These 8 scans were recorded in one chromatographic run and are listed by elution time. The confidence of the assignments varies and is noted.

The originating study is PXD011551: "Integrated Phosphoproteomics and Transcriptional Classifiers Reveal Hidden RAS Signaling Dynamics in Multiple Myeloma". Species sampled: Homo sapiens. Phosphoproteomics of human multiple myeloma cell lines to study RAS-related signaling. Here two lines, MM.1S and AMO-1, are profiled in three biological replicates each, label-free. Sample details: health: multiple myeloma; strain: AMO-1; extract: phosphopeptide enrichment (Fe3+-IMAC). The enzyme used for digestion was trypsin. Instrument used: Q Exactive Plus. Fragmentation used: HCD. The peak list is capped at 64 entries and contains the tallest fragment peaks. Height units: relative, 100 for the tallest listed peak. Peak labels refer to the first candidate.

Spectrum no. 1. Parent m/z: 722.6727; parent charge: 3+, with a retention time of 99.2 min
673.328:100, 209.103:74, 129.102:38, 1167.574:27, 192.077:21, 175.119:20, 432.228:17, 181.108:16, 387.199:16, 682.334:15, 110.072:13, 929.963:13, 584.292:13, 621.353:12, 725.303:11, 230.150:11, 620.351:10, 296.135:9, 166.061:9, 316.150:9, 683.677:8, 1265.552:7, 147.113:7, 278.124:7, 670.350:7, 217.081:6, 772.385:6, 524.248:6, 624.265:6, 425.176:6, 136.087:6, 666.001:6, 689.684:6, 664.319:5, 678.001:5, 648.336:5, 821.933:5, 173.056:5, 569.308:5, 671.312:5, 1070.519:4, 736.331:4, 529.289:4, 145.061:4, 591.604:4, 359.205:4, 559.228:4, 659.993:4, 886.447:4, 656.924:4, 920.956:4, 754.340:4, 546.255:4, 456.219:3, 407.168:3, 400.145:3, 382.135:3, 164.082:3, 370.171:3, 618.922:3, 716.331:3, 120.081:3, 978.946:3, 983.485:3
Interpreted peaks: b2 (209.103), y11-H3PO4 (1167.574), y1 (175.119), a2 (181.108), y3 (387.199), Imm-H (110.072), y17-H3PO4²⁺ (929.963), y11-H3PO4²⁺ (584.292), int. TK (230.150), b3 (296.135), int. SEV (316.150), y11 (1265.552), b3-H2O (278.124), y6-H3PO4 (670.350), int. SE (217.081), b5 (524.248), b4 (425.176), prec-H3PO4³⁺ (689.684), y12-H3PO4²⁺ (648.336), y15-H3PO4²⁺ (821.933), y5-H3PO4 (569.308), b6 (671.312), y10-H3PO4 (1070.519), int. SG (145.061), y16-H3PO4²⁺ (886.447), y4-H3PO4 (456.219), b4-H2O (407.168), int. TLS(ph) (382.135), y3-NH3 (370.171), prec-H2O³⁺ (716.331), Imm-F (120.081), y17²⁺ (978.946), y9-H3PO4 (983.485)
ID: AHSEVFTKPSGQQTLS(ph)PDR isolated at M+1 0.98
Molecular formula: C89H142N27O34P
Theoretical neutral mass: 2163.9950 Da
Cleavages seen: 8 of 18
Order not fixed by the main ion series: A1-H2, T7-K8, P9-S16, P17-D18

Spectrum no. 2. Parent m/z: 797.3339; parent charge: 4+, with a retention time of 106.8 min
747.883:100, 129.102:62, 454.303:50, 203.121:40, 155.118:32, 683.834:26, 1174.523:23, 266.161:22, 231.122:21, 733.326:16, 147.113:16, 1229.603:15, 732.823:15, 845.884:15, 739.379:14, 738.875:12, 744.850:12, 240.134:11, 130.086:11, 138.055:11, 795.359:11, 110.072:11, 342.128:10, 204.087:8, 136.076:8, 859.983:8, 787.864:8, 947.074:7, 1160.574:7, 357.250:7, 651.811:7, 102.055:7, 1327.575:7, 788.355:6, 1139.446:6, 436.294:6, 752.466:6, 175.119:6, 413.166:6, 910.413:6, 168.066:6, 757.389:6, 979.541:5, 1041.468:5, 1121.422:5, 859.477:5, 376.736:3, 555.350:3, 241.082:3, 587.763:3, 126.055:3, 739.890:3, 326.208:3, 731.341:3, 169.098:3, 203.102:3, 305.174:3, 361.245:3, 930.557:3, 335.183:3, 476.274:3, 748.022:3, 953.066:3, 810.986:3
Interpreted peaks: y1-H2O (129.102), a2 (203.121), y10 (1174.523), y1 (147.113), y15²⁺ (845.884), y13²⁺ (744.850), y1-NH3 (130.086), y14²⁺ (795.359), Imm-Y (136.076), y11²⁺ (651.811), Imm-E (102.055), y16²⁺ (910.413), y10²⁺ (587.763), y3 (361.245), y4 (476.274)
ID: VMEEKDEY(ph)SSSETTGEKPEQNDDDTIK isolated at M+2 0.30; else VMEEKDEYS(ph)SSETTGEKPEQNDDDTIK isolated at M+2 0.30; else VMEEKDEYSS(ph)SETTGEKPEQNDDDTIK isolated at M+2 0.20; else VMEEKDEYSSS(ph)ETTGEKPEQNDDDTIK isolated at M+2 0.10

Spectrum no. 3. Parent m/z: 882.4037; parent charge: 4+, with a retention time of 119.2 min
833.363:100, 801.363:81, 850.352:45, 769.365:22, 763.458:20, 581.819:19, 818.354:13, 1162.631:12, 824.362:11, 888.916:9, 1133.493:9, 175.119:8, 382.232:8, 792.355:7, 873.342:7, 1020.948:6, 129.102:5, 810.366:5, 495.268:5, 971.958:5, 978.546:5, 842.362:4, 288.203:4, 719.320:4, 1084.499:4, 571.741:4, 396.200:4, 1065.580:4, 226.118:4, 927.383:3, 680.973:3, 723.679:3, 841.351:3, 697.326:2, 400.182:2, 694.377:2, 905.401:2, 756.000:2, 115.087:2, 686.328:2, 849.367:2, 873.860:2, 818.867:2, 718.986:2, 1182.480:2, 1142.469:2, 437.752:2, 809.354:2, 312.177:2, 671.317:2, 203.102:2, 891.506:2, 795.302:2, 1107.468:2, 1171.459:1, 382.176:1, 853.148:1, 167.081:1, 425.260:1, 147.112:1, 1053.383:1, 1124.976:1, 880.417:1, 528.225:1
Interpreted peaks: y13-NH3²⁺ (769.365), y6 (763.458), y10²⁺ (581.819), y10 (1162.631), b16-H3PO4²⁺ (888.916), b20-H3PO4²⁺ (1133.493), y1 (175.119), y6²⁺ (382.232), b18-H3PO4²⁺ (1020.948), b14-NH3²⁺ (810.366), y8 (978.546), b10²⁺ (571.741), y9 (1065.580), b8 (927.383), int. QPSS (400.182), y12²⁺ (694.377), b20²⁺ (1182.480), b10 (1142.469), y7-NH3²⁺ (437.752), y2 (312.177), y3 (425.260), b9²⁺ (528.225)
ID: KEESHSNDQSPQIRAS(ph)PS(ph)PQPSSQPLQIHR isolated at M+1 0.85
Molecular formula: C140H227N47O56P2
Theoretical neutral mass: 3524.5835 Da
Cleavages seen: 11 of 29
Order not fixed by the main ion series: K1-D8, P11-S18, P19-Q20, S23-Q24, P25-Q27

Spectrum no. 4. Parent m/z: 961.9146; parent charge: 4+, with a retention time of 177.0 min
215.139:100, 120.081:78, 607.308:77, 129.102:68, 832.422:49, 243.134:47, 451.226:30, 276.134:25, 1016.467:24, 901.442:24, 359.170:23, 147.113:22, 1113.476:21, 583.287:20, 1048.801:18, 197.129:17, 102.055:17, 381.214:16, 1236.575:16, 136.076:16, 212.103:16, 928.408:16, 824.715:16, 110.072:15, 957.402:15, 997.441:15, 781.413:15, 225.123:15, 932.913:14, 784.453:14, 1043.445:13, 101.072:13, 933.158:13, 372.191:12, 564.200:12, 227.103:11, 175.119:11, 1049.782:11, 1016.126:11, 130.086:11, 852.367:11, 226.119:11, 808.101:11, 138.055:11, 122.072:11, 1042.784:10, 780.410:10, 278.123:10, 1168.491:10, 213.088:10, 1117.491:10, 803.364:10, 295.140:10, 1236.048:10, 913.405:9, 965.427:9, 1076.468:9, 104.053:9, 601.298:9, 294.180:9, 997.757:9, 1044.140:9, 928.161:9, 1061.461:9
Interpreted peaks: a2 (215.139), Imm-F (120.081), y5 (607.308), y1-H2O (129.102), y7 (832.422), b2 (243.134), y8-H3PO4²⁺ (451.226), int. FQ (276.134), y8-H3PO4 (901.442), y1 (147.113), y27³⁺ (1048.801), a1 (102.055), y3 (381.214), Imm-H (110.072), y25³⁺ (997.441), b2-H2O (225.123), Imm-Q (101.072), b3-H2O (372.191), int. PE (227.103), y1-NH3 (130.086), y14²⁺ (852.367), int. PQ (226.119), Imm-M (104.053), b5-H3PO4 (601.298), y2 (294.180), b18-H2O²⁺ (1061.461)
ID: ELFQT(ph)PGHTEESMTDDKITEVSC(cam)KS(ph)PQPESFK isolated at M+2 0.55; else ELFQTPGHTEES(ph)MTDDKITEVSC(cam)KS(ph)PQPESFK isolated at M+2 0.10; else ELFQTPGHT(ph)EESMTDDKITEVSC(cam)KS(ph)PQPESFK isolated at M+2 0.05; else ELFQTPGHTEESMT(ph)DDKITEVSC(cam)KS(ph)PQPESFK isolated at M+2 0.05

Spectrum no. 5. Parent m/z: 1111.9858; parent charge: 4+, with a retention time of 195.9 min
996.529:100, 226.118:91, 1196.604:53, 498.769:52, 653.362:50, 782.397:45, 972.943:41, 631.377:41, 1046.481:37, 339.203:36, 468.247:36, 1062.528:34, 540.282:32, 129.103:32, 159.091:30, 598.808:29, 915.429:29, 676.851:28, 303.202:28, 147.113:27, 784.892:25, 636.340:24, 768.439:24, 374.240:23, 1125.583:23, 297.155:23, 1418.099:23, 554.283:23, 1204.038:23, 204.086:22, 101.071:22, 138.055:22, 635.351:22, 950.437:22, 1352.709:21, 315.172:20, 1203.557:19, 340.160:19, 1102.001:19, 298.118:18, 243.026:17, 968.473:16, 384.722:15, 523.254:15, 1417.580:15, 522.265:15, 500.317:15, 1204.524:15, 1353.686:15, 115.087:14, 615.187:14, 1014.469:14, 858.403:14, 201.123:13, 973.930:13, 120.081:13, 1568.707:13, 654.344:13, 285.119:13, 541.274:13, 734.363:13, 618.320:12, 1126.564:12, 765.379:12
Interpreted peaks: y10 (996.529), int. PQ (226.118), y12 (1196.604), y10²⁺ (498.769), b6 (653.362), b7 (782.397), y19²⁺ (972.943), y7 (631.377), y20²⁺ (1046.481), int. PQI (339.203), int. PQIE (468.247), b5 (540.282), y1-H2O (129.103), Imm-W (159.091), y12²⁺ (598.808), y18²⁺ (915.429), y14²⁺ (676.851), y3 (303.202), y1 (147.113), y16²⁺ (784.892), b6-NH3 (636.340), y8 (768.439), y4 (374.240), y11 (1125.583), b3-H2O (297.155), y11-H2O²⁺ (554.283), Imm-Q (101.071), b6-H2O (635.351), y14 (1352.709), b3 (315.172), y23²⁺ (1203.557), int. NPQ (340.160), y21-NH3²⁺ (1102.001), b8 (968.473), y8²⁺ (384.722), b5-NH3 (523.254), y27-H3PO4²⁺ (1417.580), b5-H2O (522.265), y17²⁺ (858.403), b2 (201.123), Imm-F (120.081), y15²⁺ (734.363), b7-NH3 (765.379)
ID: LSNPQIEWQNSTIDS(ph)EDGEQFDNM(ox)TDGVAEPMHGSLAGVK isolated at M+2 0.45; else LSNPQIEWQNS(ph)TIDSEDGEQFDNM(ox)TDGVAEPMHGSLAGVK isolated at M+2 0.35; else LSNPQIEWQNST(ph)IDSEDGEQFDNM(ox)TDGVAEPMHGSLAGVK isolated at M+2 0.15

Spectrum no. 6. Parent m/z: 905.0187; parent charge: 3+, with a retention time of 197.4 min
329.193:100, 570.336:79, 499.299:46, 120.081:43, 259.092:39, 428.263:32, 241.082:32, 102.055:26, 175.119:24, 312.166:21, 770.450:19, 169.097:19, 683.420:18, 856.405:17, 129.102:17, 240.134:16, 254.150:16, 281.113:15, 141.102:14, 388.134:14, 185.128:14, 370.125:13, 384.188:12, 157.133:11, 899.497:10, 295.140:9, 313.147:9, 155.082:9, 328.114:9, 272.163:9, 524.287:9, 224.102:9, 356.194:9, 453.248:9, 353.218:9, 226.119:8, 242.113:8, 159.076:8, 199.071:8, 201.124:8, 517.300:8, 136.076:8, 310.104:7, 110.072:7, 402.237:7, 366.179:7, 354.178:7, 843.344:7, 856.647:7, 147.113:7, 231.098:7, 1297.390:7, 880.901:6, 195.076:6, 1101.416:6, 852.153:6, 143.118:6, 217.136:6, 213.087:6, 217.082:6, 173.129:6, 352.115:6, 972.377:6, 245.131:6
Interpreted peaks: y3 (329.193), y6 (570.336), y5 (499.299), y4 (428.263), Imm-E (102.055), y1 (175.119), y3-NH3 (312.166), y8 (770.450), y7 (683.420), int. VPG (254.150), int. EEE (388.134), int. EEE-H2O (370.125), y9 (899.497), a2 (217.136), b2 (245.131)
ID: IMEET(ph)S(ph)GMEEEEEEESIAAVPGR isolated at M+1 0.90
Molecular formula: C103H168N26O51P2S2
Theoretical neutral mass: 2711.0268 Da
Cleavages seen: 9 of 22
Order not fixed by the main ion series: I1-M2, E3-E14, P21-G22

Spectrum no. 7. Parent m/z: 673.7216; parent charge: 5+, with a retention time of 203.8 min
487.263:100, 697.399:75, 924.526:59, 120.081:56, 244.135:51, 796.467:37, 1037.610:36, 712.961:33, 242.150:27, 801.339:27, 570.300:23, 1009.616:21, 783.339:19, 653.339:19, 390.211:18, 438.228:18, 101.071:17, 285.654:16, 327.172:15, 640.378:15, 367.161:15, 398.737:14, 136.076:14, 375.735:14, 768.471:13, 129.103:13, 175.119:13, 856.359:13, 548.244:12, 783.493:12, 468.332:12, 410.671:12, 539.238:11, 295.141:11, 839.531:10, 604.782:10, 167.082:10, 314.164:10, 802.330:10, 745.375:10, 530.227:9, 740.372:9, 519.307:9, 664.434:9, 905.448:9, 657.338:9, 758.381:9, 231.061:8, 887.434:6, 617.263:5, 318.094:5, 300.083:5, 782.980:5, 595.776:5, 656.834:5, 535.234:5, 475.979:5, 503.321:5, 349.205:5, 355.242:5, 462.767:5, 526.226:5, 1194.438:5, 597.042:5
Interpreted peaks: y5 (487.263), b7 (697.399), b9 (924.526), b2-NH3²⁺ (120.081), y5²⁺ (244.135), b8 (796.467), b10 (1037.610), int. QL (242.150), y6-H3PO4 (570.300), a10 (1009.616), y4 (390.211), Imm-Q (101.071), y6-H3PO4²⁺ (285.654), b6 (640.378), int. PPGD (367.161), b8²⁺ (398.737), Imm-Y (136.076), a8 (768.471), y1 (175.119), y8 (856.359), b4 (468.332), int. PPGDY (530.227), b10²⁺ (519.307), y9-H3PO4 (905.448), y8-H3PO4 (758.381), b7²⁺ (349.205), b3 (355.242), b9²⁺ (462.767)
ID: RVVLGDGVQLPPGDYSTT(ph)PGGTLFSTT(ph)PGGTR isolated at M+1 0.30; else RVVLGDGVQLPPGDYS(ph)TTPGGTLFSTT(ph)PGGTR isolated at M+1 0.20; else RVVLGDGVQLPPGDYSTTPGGT(ph)LFSTT(ph)PGGTR isolated at M+1 0.15; else RVVLGDGVQLPPGDY(ph)STTPGGTLFSTT(ph)PGGTR isolated at M+1 0.10

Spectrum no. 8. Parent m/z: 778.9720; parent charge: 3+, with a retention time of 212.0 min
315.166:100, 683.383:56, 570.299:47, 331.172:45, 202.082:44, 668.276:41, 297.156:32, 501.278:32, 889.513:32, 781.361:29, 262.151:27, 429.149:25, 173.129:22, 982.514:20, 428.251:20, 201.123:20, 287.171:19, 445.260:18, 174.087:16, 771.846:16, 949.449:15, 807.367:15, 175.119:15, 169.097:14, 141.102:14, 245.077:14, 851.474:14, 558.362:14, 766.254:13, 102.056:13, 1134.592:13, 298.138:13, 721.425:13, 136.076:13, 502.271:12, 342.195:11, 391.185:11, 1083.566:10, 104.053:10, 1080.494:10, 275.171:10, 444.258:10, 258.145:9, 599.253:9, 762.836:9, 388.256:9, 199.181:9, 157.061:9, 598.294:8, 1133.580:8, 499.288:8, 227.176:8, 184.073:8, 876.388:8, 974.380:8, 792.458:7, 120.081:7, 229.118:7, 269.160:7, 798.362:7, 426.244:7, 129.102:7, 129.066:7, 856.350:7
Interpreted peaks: b3 (315.166), y3-H3PO4 (331.172), b2 (202.082), y6-H3PO4 (668.276), b3-H2O (297.156), y5-H3PO4 (501.278), y7-H3PO4 (781.361), y2 (262.151), y3 (429.149), int. SL-CO (173.129), b4 (428.251), int. SL (201.123), a3 (287.171), a2 (174.087), y1 (175.119), y6 (766.254), b3-NH3 (298.138), y7-H3PO4²⁺ (391.185), Imm-M (104.053), y4-H3PO4 (444.258), y5 (599.253), int. LL-CO (199.181), b5 (499.288), int. LL (227.176), b2-H2O (184.073), int. AG (129.066)
ID: NSLLAGGDDDTMS(ph)VIS(ph)GIS(ph)SR 0.70; else NSLLAGGDDDTMS(ph)VIS(ph)GISS(ph)R 0.15; else NSLLAGGDDDT(ph)MSVIS(ph)GIS(ph)SR 0.10